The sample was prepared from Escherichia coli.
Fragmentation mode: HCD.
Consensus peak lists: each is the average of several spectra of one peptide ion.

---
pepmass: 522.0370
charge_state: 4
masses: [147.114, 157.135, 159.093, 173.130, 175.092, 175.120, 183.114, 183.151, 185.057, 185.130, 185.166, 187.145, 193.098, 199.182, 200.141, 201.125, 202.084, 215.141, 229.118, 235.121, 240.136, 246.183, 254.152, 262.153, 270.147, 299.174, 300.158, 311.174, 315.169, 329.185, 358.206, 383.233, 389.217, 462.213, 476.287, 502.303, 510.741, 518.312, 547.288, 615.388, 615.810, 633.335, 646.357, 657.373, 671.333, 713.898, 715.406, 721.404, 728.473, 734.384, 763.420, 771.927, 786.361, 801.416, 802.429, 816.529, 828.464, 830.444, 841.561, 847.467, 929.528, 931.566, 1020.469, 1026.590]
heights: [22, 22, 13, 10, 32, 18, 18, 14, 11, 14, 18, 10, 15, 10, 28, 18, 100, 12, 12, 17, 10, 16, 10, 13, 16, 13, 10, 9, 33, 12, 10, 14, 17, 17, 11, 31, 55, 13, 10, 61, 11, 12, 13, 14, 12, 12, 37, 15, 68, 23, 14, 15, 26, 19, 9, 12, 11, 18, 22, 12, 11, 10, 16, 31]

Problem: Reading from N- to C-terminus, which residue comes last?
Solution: K, that is, lysine.

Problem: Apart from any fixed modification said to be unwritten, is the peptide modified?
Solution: Negative.

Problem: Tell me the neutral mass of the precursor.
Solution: Result 2084.119 Da; calc: (m/z − 1.00728) × 4.

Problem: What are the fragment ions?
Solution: y1 = 147.114; y2 = 246.183; y6 = 715.406; y6^2 = 358.206; y8 = 929.528; y9 = 1026.590; y13^2 = 721.404; y14^2 = 771.927; y15^2 = 828.464; y14-NH3^2 = 763.420; a2 = 175.092; int. ALN = 299.174; int. NLT-H2O = 311.174; int. GEK = 315.169; int. NLT = 329.185

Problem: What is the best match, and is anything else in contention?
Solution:
* MALNLTGEKTPLTPKDEVK (confidence 0.99)

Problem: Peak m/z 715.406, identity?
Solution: At m/z 715.406 the ion is y6, which denotes the last 6 residues (PKDEVK), charge 1+.

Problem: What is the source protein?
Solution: Alpha-2-macroglobulin (yfhM, P76578), residues 487 to 505.

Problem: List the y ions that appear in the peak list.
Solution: y1, y2, y6, y8, y9, y13, y14 and y15.